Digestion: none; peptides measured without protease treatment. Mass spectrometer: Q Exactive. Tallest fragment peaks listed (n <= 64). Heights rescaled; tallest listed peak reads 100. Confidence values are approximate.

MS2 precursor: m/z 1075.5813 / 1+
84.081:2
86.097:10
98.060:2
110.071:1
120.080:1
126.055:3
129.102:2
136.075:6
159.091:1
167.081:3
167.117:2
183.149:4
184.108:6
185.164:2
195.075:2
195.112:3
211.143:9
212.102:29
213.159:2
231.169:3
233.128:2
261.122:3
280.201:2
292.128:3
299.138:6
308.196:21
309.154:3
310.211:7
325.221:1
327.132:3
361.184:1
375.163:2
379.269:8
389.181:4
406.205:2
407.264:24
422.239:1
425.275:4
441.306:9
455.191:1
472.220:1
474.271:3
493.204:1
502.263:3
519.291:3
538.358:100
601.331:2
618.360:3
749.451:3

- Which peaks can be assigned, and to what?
  231.169 = y2 | 441.306 = y4 | 538.358 = y5 | 749.451 = y7 | 327.132 = b2 | 213.159 = y2-H2O | 299.138 = a2 | 167.117 = PP-CO internal | 183.149 = PL-CO internal | 184.108 = PN-CO internal | 195.112 = PP internal | 211.143 = PL internal | 212.102 = PN internal | 233.128 = YP-CO internal | 261.122 = YP internal | 308.196 = PPL internal | 309.154 = PNP internal | 310.211 = PLV internal | 375.163 = YPN internal | 406.205 = PNPP internal | 407.264 = PPLV internal | 422.239 = NPPL internal | 472.220 = YPNP internal | 519.291 = PNPPL internal | 618.360 = PNPPLV internal | 86.097 = imm L/I | 136.075 = imm Y

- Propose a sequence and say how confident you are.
  YYPNPPLVL
Conf.: 0.95
Close rivals: none in contention

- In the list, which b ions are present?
  b2.

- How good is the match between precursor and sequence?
  Calculated m/z 1075.5823 implies an error of -0.9 ppm.

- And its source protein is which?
  5'-nucleotidase domain-containing protein 1 (NT5DC1, Q5TFE4), residues 438 to 446.